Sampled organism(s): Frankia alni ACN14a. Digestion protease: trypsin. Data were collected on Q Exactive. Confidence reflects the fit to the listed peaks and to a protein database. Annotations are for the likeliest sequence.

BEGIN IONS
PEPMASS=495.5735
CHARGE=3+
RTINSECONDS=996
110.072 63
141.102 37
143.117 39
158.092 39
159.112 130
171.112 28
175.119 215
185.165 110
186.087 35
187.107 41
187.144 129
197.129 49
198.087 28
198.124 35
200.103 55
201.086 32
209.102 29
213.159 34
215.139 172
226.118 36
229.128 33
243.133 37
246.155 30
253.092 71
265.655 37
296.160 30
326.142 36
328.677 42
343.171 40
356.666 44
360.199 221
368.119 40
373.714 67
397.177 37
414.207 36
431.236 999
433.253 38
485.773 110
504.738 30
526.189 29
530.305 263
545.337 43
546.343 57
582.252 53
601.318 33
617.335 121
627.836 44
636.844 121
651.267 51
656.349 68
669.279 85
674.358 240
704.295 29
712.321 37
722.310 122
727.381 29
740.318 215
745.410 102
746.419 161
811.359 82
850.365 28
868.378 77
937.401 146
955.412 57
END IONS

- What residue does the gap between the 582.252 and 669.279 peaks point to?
  Taking the difference yields 87.027, in agreement with serine (S), residue mass 87.032.

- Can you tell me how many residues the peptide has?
  Length: 15 residues.

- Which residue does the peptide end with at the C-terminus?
  Arginine, symbol R.

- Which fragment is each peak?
  - immonium H, 110.072
- int(VA-CO), 143.117
- y1-NH3, 158.092
- int(SV-CO), 159.112
- int(VA), 171.112
- y1, 175.119
- int(AN), 186.087
- int(SV), 187.107
- a2, 187.144
- b2-H2O, 197.129
- int(AAG), 200.103
- b2, 215.139
- y2-NH3, 229.128
- y2, 246.155
- int(DH), 253.092
- y5^2, 265.655
- b6-H2O^2, 326.142
- y7-H2O^2, 328.677
- y3-NH3, 343.171
- y3, 360.199
- int(DHD), 368.119
- b8-H2O^2, 397.177
- y4-NH3, 414.207
- y4, 431.236
- y5, 530.305
- b5, 582.252
- y6, 617.335
- b6-H2O, 651.267
- y7-H2O, 656.349
- b6, 669.279
- y7, 674.358
- a7, 712.321
- b7-H2O, 722.310
- y8-H2O, 727.381
- b7, 740.318
- b8, 811.359
- b9-H2O, 850.365
- b9, 868.378
- b10-H2O, 937.401
- b10, 955.412

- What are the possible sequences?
    TLDHDSAAGSVANAR (99%)

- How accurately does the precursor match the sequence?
  We calculate m/z 495.5745, so the error is -1.9 ppm.

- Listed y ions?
  y1, y2, y3, y4, y5, y6 and y7.